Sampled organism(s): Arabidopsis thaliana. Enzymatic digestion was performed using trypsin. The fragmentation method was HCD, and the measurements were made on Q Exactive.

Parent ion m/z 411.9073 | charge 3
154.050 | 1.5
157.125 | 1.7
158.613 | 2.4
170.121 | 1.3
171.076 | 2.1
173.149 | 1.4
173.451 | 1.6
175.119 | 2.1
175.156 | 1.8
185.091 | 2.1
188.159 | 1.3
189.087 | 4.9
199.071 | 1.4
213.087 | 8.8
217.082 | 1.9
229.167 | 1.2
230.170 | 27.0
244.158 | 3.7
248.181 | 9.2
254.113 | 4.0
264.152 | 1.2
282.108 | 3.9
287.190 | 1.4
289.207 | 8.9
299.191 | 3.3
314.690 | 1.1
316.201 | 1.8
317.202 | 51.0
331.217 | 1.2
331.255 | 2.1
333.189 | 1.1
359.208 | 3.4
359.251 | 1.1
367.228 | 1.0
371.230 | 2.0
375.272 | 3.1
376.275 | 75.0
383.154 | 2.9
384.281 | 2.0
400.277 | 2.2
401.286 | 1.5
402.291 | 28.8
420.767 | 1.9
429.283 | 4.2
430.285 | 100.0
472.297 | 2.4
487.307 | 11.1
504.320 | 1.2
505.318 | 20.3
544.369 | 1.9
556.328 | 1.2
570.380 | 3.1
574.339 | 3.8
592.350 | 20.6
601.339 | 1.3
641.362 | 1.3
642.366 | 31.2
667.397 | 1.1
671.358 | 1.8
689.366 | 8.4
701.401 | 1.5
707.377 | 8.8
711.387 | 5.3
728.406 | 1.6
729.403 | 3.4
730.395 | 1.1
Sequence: (tmt)-SLPDSEK(tmt) (0.99)
Molecular formula: C48[13C]8H94N10[15N]2O18; Mass error: -1.4 ppm; Explained intensity: 83%; Bonds covered: 6 of 6; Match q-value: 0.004; Observed mass: 1232.700 Da
Assigned peaks: y1 at 376.275, y2 at 505.318, y3 at 592.350, y4 at 707.377, b1 at 317.202, b2 at 430.285, b4 at 642.366, b5 at 729.403, y1-NH3 at 359.251, y2-H2O at 487.307, y2-H2O^2 at 244.158, y3-H2O at 574.339, y4-H2O at 689.366, b5-H2O at 711.387, a1 at 289.207, a2 at 402.291, a5 at 701.401, internal PD-CO at 185.091, internal SE-CO at 189.087, internal SE-H2O at 199.071, internal PD at 213.087, internal SE at 217.082, tag ion at 230.170